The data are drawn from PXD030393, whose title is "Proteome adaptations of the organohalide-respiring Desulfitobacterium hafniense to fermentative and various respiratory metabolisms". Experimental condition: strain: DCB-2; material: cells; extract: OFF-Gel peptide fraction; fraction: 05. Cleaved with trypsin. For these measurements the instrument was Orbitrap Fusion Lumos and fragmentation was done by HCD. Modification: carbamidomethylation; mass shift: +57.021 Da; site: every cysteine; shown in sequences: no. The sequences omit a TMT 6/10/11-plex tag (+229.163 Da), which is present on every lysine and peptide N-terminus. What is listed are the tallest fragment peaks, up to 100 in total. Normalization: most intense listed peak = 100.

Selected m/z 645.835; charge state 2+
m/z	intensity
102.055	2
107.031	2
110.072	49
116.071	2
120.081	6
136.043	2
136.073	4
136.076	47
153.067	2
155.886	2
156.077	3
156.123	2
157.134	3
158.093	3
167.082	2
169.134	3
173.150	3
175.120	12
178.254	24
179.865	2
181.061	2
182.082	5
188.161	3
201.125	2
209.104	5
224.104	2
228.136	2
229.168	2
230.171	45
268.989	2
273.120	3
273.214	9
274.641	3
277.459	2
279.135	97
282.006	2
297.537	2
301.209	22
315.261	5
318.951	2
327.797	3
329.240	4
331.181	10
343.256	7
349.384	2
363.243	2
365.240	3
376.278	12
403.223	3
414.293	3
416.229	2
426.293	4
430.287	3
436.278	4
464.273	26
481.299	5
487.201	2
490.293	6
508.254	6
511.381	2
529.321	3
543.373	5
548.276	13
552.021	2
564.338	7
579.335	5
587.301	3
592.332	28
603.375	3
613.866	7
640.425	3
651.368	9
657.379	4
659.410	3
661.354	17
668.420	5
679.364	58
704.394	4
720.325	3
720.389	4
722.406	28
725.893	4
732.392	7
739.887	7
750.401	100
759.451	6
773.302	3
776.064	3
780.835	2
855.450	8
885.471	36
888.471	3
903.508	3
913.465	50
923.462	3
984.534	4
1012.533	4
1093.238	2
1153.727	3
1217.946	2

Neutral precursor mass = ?
The value is 1289.655 Da, the product of (m/z − 1.00728) and 2.

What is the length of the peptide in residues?
Length: 9 residues.

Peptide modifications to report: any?
None.

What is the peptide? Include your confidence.
#1 AYQSAYVPY	almost certain, 99%

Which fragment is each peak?
imm(Y) 136.076
y1 182.082
intact tag 230.171
a1 273.214
y2 279.135
b1 301.209
a2 436.278
b2 464.273
a3 564.338
b3 592.332
a4 651.368
b4-H2O 661.354
b4 679.364
a5 722.406
b5-H2O 732.392
b5 750.401
a6 885.471
b6 913.465
a7 984.534
b7 1012.533

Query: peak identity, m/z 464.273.
The peak at m/z 464.273 is b2: the first 2 residues (AY), charge 1+.

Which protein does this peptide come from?
Cytidine deaminase (Dhaf_4276, B8FUL1), residues 22 to 30.

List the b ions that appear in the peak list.
b1, b2, b3, b4, b5, b6 and b7.